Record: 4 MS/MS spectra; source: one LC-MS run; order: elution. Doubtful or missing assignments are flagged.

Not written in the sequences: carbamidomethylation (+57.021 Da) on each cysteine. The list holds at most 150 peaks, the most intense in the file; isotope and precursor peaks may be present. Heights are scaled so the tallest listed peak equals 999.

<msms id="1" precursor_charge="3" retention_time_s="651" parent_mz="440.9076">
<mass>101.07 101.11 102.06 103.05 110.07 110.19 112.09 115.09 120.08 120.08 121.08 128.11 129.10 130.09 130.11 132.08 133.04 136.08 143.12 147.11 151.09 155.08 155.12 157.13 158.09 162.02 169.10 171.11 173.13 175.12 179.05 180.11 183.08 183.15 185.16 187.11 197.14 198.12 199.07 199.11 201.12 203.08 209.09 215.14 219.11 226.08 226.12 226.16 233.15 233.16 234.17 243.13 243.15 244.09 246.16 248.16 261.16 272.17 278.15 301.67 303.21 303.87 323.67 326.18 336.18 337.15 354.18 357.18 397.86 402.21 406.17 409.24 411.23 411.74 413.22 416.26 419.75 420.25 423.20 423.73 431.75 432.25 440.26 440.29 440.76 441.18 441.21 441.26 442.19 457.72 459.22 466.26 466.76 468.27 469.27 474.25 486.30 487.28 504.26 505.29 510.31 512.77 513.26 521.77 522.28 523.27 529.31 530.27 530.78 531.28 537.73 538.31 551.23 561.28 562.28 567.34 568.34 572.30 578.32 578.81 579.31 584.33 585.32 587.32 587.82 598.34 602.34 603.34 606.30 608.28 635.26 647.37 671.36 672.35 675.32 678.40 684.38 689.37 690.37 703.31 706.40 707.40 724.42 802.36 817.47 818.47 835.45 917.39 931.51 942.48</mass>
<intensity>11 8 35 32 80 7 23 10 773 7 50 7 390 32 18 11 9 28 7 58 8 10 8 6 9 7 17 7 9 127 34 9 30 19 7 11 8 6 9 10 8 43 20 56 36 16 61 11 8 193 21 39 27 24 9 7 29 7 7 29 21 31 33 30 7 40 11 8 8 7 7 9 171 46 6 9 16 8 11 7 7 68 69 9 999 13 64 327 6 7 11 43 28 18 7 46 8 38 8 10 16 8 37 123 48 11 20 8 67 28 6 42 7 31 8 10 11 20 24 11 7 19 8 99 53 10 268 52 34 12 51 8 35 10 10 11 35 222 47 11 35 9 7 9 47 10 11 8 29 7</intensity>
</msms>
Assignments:
- F immonium, 120.08
- y1-H2O, 129.10
- y4, 602.34
- y5, 689.37
- a2, 233.16
- y8-H2O(2+), 521.77
- y9(2+), 587.32
- y8(2+), 530.78
- y1, 147.11
- internal LE-CO, 215.14
- y9(2+) 13C, 587.82
- y4 13C, 603.34
- F immonium 13C, 121.08
- y8-H2O(2+) 13C, 522.28
- y6, 817.47
- y5 13C, 690.37
- y7(2+), 466.26
- internal LE, 243.13
- y3-H2O, 487.28
- E immonium, 102.06
- y5-H2O, 671.36
- y1-NH3, 130.09
- y7, 931.51
- y4(2+), 301.67
- b2, 261.16
- y7(2+) 13C, 466.76
- y8(2+) 13C, 531.28
- internal NK, 243.15
- internal EN, 244.09
- y9-H2O(2+), 578.32
- R-NH3 immonium, 112.09
- a2 13C, 234.17
- y2, 303.21
- y4-H2O, 584.33
- y1-H2O 13C, 130.11
- internal EN-H2O, 226.08
- y9-NH3(2+), 578.81
- internal ENKS, 459.22
- y5-NH3, 672.35
- y6 13C, 818.47
- y3, 505.29
- y6(2+), 409.24
- K immonium, 101.11
- internal LEN, 357.18
- y9-NH3(2+) 13C, 579.31
- y5-H2O(2+), 336.18
Best hit: FLENKSPW(ox)RK
Estimated confidence: 90%
Intensity explained: 49%
Cleavages seen: 9 of 9
Neutral mass: 1319.701 Da

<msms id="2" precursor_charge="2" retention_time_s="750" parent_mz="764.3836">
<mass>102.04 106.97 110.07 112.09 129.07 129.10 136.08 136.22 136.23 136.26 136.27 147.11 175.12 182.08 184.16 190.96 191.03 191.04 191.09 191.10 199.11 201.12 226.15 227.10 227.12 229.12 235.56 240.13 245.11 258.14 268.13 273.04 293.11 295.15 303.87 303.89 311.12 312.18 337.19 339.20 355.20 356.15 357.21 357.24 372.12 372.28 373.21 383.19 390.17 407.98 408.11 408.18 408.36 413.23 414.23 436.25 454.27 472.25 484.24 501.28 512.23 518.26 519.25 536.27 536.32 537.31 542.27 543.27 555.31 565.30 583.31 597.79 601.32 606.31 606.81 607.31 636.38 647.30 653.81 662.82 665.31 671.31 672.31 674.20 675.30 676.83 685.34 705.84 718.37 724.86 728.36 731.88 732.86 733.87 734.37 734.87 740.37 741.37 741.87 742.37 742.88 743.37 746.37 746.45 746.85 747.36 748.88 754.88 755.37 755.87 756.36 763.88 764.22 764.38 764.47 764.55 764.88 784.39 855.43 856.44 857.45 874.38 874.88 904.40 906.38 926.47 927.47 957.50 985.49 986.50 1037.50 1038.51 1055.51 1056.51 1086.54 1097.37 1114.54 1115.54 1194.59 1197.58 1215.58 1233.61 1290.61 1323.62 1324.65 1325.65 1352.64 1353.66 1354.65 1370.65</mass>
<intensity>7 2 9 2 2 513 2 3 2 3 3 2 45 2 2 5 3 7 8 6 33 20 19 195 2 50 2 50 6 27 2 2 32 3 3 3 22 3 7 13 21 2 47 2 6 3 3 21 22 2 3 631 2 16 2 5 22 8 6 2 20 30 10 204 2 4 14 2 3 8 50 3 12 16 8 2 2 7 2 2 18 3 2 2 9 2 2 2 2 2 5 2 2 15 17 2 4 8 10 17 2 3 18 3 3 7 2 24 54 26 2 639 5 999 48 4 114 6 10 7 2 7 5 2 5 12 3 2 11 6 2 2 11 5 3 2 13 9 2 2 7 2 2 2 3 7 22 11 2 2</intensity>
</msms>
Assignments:
- p(2+) 13C, 764.38
- p(2+), 763.88
- p(2+) 13C2, 764.88
- p-NH3(2+), 755.37
- y1, 175.12
- p-NH3(2+) 13C, 755.87
- p-H2O(2+), 754.88
- b12, 1352.64
- y3, 413.23
- y10(2+), 606.31
- y4, 542.27
- b10, 1114.54
- y8, 926.47
- y9, 1055.51
- b12 13C, 1353.66
- b9, 985.49
- y7, 855.43
- y9-H2O(2+), 519.25
- H immonium, 110.07
- b10 13C, 1115.54
- y10(2+) 13C, 606.81
- b4, 472.25
- a12 13C, 1325.65
- b11, 1215.58
- b8, 856.44
- b9 13C, 986.50
- b9-H2O(2+), 484.24
- y6, 784.39
- y9 13C, 1056.51
- y5, 671.31
- y2, 312.18
- a12, 1324.65
- y2-NH3, 295.15
- y8 13C, 927.47
- y10-NH3(2+), 597.79
- a10, 1086.54
- y10(2+) 13C2, 607.31
- b11-H2O, 1197.58
- p-NH3(2+) 13C2, 756.36
- a9, 957.50
- y5 13C, 672.31
- R-NH3 immonium, 112.09
- b12 13C2, 1354.65
- y3 13C, 414.23
- y10-NH3, 1194.59
- y9-H2O, 1037.50
- y11-NH3, 1323.62
- y4 13C, 543.27
- y12-NH3(2+), 705.84
- b8 13C, 857.45
- b12(2+), 676.83
- y9-H2O 13C, 1038.51
Best hit: VSEREAALEETHR selected as M+1
Estimated confidence: 90%
Intensity explained: 47%
Cleavages seen: 10 of 12
Neutral mass: 1526.753 Da (M+1 peak)

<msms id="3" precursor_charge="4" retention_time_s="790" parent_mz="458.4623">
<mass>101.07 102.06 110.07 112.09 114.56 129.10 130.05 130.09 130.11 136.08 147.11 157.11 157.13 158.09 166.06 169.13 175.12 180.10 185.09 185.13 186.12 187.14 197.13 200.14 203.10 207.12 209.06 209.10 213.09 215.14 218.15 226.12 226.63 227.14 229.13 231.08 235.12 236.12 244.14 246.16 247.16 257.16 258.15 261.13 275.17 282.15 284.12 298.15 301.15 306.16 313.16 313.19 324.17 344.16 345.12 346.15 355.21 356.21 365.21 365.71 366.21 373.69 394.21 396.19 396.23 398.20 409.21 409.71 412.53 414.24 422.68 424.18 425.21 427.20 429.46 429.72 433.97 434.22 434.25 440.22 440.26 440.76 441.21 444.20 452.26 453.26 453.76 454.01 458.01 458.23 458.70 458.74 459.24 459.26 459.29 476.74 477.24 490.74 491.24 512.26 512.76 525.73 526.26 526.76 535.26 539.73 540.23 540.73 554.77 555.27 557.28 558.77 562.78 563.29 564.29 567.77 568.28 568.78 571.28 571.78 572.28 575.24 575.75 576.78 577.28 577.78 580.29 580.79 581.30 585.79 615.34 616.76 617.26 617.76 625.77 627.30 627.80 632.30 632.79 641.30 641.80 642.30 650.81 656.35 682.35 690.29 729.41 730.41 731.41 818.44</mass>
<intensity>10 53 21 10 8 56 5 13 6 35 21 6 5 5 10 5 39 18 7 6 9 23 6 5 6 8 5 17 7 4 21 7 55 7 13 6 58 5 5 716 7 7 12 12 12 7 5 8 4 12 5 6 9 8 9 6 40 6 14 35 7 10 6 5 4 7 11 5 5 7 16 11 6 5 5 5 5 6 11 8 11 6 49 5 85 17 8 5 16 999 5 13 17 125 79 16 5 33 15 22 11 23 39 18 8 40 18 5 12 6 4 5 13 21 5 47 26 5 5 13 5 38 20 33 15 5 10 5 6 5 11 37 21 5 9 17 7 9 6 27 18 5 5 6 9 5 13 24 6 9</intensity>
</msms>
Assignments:
- y4, 452.26
- y1-H2O, 129.10
- y4(2+), 226.63
- E immonium, 102.06
- b8(2+), 539.73
- y3, 355.21
- b9-H3PO4(2+), 526.26
- b9(2+), 575.24
- b10-H2O(2+), 616.76
- Y immonium, 136.08
- b8-H3PO4(2+), 490.74
- b10-H3PO4(2+), 576.78
- b11-H3PO4(2+), 641.30
- y1, 147.11
- H immonium, 110.07
- b10-H2O(2+) 13C, 617.26
- y5-H2O, 563.29
- y2, 218.15
- b9(2+) 13C, 575.75
- b11-H3PO4(2+) 13C, 641.80
- b8(2+) 13C, 540.23
- b9-H3PO4(2+) 13C, 526.76
- y4 13C, 453.26
- b6(2+), 422.68
- b8-H3PO4(2+) 13C, 491.24
- b10-H3PO4(2+) 13C, 577.28
- y1-NH3, 130.09
- y8(3+), 306.16
- b7-H3PO4(2+), 409.21
- y4-H2O, 434.25
- R-NH3 immonium, 112.09
- b6-H3PO4(2+), 373.69
- y6, 682.35
- b10(2+), 625.77
- y5-H2O(2+), 282.15
- y4(2+) 13C, 227.14
- y1-H2O 13C, 130.11
- y5, 581.30
- internal NYR, 434.22
- y3 13C, 356.21
- b10-H3PO4(2+) 13C2, 577.78
- b11(2+), 690.29
- b10-H2O(2+) 13C2, 617.76
- p-H3PO4(4+), 433.97
- b3-H3PO4, 313.16
- b8(2+) 13C2, 540.73
- b4-H3PO4, 427.20
- b7-H3PO4(2+) 13C, 409.71
- b11-H3PO4(2+) 13C2, 642.30
- y2-H2O, 200.14
- y5-H2O 13C, 564.29
Best hit: RS(ph)SNYRAYATEPHAK
Estimated confidence: 55%
Next best: RSS(ph)NYRAYATEPHAK (confidence 45%)
Neutral mass: 1829.820 Da

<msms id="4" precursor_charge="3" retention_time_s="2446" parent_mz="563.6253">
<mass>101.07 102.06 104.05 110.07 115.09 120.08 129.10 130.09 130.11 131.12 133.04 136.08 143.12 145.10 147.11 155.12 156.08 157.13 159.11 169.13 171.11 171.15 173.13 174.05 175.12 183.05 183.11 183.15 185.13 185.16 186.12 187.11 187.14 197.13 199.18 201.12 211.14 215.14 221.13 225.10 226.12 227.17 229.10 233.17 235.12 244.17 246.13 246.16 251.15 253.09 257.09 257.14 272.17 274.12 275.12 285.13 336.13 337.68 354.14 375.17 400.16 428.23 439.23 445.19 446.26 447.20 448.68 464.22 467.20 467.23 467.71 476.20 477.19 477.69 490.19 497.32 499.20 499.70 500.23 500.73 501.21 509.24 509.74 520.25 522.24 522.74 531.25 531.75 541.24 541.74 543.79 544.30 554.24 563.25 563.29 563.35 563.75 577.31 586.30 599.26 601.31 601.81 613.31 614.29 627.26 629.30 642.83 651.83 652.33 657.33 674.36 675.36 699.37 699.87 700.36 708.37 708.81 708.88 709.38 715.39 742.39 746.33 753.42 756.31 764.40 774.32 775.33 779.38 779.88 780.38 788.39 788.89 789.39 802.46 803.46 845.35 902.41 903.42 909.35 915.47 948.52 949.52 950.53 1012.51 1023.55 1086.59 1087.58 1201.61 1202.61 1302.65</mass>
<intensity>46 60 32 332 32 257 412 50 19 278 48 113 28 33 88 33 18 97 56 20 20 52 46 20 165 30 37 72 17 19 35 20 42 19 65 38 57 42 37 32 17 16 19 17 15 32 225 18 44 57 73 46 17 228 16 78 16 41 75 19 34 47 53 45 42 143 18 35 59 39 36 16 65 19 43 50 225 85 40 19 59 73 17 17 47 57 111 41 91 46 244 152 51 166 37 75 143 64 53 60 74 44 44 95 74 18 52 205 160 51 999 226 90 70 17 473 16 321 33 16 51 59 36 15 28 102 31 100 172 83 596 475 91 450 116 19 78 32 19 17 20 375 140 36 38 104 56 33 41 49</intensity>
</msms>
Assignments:
- y5, 674.36
- y12(2+), 788.39
- y12(2+) 13C, 788.89
- y11(2+), 708.37
- y6, 802.46
- y7, 949.52
- H immonium, 110.07
- y11(2+) 13C, 708.88
- F immonium, 120.08
- y8(2+), 543.79
- b2, 274.12
- y5 13C, 675.36
- a2, 246.13
- y10(2+), 651.83
- y12-NH3(2+), 779.88
- y1, 175.12
- y10(2+) 13C, 652.33
- y8(2+) 13C, 544.30
- y3-NH3, 447.20
- y7 13C, 950.53
- y6 13C, 803.46
- y8, 1086.59
- y12-H2O(2+), 779.38
- y12(2+) 13C2, 789.39
- y11-H2O(2+), 699.37
- y12-NH3(2+) 13C, 780.38
- internal HF, 285.13
- internal TDH, 354.14
- y9(2+), 601.31
- internal PL-CO, 183.15
- y11-H2O(2+) 13C, 699.87
- y4, 577.31
- internal TDHF, 501.21
- internal PL, 211.14
- internal DH, 253.09
- y8 13C, 1087.58
- y10-H2O(2+), 642.83
- y5-NH3, 657.33
- y10, 1302.65
- C(cam) immonium, 133.04
- internal HF-CO, 257.14
- y9(2+) 13C, 601.81
- internal CLTD, 490.19
- internal LT, 215.14
- internal LT-CO, 187.14
- y5(2+), 337.68
- y9 13C, 1202.61
- internal LTDH, 467.23
- y3, 464.22
- internal DHF, 400.16
- y9, 1201.61
- y11(2+) 13C2, 709.38
- internal DH-CO, 225.10
- internal CLT, 375.17
- internal LT-H2O, 197.13
- y2, 246.16
- y11-H2O(2+) 13C2, 700.36
- internal TDH-H2O, 336.13
- b2 13C, 275.12
Best hit: ICLTDHFKPLW(diox)AR
Estimated confidence: 90%
Intensity explained: 63%
Cleavages seen: 12 of 12
Neutral mass: 1687.854 Da

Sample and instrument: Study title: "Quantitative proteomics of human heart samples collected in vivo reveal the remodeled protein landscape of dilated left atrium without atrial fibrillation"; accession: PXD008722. In terms of species, the sample is from Homo sapiens. Recorded for this sample: material: right atrium biopsy; clinical group: mitral valve regurgitation; fraction: 6. The proteins had been digested by trypsin. Measured on Q Exactive (HCD).